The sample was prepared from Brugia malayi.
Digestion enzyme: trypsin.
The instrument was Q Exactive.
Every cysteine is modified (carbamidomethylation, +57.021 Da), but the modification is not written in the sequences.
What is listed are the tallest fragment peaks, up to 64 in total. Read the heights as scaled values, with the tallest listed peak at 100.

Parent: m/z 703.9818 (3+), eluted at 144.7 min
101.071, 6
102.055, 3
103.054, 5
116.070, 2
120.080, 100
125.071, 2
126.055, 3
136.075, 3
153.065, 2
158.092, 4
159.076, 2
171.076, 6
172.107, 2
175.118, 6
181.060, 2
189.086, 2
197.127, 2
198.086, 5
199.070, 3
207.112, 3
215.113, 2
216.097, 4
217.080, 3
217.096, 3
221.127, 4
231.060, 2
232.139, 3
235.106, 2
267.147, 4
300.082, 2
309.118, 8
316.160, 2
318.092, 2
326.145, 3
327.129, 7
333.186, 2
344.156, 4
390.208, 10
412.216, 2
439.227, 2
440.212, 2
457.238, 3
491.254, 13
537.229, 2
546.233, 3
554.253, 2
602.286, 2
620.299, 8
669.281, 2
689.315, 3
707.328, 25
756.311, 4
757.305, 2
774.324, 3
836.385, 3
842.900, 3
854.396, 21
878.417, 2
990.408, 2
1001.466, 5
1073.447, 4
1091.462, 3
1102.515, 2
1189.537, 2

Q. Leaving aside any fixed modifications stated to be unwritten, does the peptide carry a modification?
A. None to report.

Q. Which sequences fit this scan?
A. QSQIDDSFSTFFSETGTGR, probability 99%

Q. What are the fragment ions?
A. y1 (175.118) | y2 (232.139) | y3 (333.186) | y4 (390.208) | y5 (491.254) | y6 (620.299) | y7 (707.328) | y8 (854.396) | y9 (1001.466) | y10 (1102.515) | y11 (1189.537) | b2 (216.097) | b3 (344.156) | b4 (457.238) | b7 (774.324) | y1-NH3 (158.092) | y2-NH3 (215.113) | y6-H2O (602.286) | y7-H2O (689.315) | y8-H2O (836.385) | b2-H2O (198.086) | b2-NH3 (199.070) | b3-H2O (326.145) | b3-NH3 (327.129) | b4-H2O (439.227) | b4-NH3 (440.212) | b5-H2O (554.253) | b6-H2O (669.281) | b7-H2O (756.311) | b9-H2O (990.408) | b10-H2O (1091.462) | a1 (101.071) | a3 (316.160) | int. TG (159.076) | int. ST-H2O (171.076) | int. ST (189.086) | int. SF-CO (207.112) | int. SE (217.080) | int. SF-H2O (217.096) | int. DD (231.060) | int. SF (235.106) | int. DDS-H2O (300.082) | int. DDS (318.092) | imm E (102.055) | imm F (120.080)